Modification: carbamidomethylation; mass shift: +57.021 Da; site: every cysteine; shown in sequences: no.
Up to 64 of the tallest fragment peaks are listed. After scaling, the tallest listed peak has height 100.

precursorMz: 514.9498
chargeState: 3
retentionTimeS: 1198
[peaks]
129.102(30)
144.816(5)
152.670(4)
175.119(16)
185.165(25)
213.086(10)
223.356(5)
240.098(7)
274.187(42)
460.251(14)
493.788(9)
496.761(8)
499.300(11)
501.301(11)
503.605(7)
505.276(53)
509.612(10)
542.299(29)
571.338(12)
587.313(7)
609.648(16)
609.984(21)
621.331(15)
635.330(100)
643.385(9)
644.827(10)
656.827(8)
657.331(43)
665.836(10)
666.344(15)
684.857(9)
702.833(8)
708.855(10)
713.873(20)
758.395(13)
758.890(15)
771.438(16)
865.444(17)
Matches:
1. VLGVRREASDGEVR (0.90)
Modified residues: none
Chemical formula: C63H111N23O22
Theoretical neutral mass: 1541.8274 Da
Precursor mass error: +0.1 ppm
Matched intensity: 43%
Bonds covered: 3 of 13
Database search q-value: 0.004
Protein: DnaJ homolog subfamily C member 9 (DNAJC9, Q8WXX5)
Organism: Homo sapiens
Precursor neutral mass: 1541.828 Da
Peak identities: {"y1": 175.119, "y2": 274.187, "y4": 460.251, "b10^2+": 542.299, "b12^2+": 635.330, "y12-NH3^2+": 657.331, "y13-NH3^2+": 713.873, "a2": 185.165}

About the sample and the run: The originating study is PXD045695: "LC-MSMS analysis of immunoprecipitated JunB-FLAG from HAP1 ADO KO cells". The sample comes from Homo sapiens. Sample details: strain: HAP1; material: cells; genotype: ADO knockout, transfected with JUNB-FLAG plasmid; health: chronic myelogenous leukemia derived cell line; treatment: non-targeting control siRNA; dose: 25 nM siRNA; medium: IMDM; extract: JUNB-FLAG immunoprecipitation (Flag-Trap), Arg-C digest. MS instrument: Orbitrap Eclipse | fragmentation: HCD.